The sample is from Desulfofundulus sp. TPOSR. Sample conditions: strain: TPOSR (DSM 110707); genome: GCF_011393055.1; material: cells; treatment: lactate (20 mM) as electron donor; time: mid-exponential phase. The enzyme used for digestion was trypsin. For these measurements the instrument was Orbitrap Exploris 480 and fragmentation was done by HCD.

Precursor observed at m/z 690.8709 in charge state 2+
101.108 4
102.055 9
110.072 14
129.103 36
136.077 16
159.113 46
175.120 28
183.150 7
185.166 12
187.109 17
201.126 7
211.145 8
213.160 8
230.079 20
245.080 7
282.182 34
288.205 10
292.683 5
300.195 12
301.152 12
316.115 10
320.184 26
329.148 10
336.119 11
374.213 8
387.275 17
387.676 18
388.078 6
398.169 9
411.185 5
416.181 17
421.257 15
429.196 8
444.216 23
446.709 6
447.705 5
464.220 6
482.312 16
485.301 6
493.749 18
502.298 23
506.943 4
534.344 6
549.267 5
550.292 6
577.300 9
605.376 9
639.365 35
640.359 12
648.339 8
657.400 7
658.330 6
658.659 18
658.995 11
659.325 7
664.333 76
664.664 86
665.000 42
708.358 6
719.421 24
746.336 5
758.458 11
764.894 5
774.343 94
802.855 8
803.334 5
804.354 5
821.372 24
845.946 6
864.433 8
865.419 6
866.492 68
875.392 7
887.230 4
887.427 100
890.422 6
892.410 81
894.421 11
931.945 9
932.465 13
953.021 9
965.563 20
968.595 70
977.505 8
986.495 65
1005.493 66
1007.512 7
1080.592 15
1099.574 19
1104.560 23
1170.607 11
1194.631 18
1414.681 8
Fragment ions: y1 +R = 175.120 | y3 +FV = 421.257 | y4 +I = 534.344 | y5 +A = 605.376 | y6 +N = 719.421 | y7 +F = 866.492 | y8 +V = 965.563 | y9 +D = 1080.592 | y10 +N = 1194.631 | b2 +SV = 187.109 | b3 +N = 301.152 | b4 +D = 416.181 | b4-H2O = 398.169 | a2 = 159.113
Ranked matches:
* SVNDVFNAIFVR: 99%
Mods: none
Precursor error: +5.4 ppm
Intensity explained: 17%
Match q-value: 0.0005
From protein: Homoserine dehydrogenase (SAMN02745219_03400, A0A1M6MCQ2)
Measured neutral mass: 1379.727 Da
Termini: one end was not made by the enzyme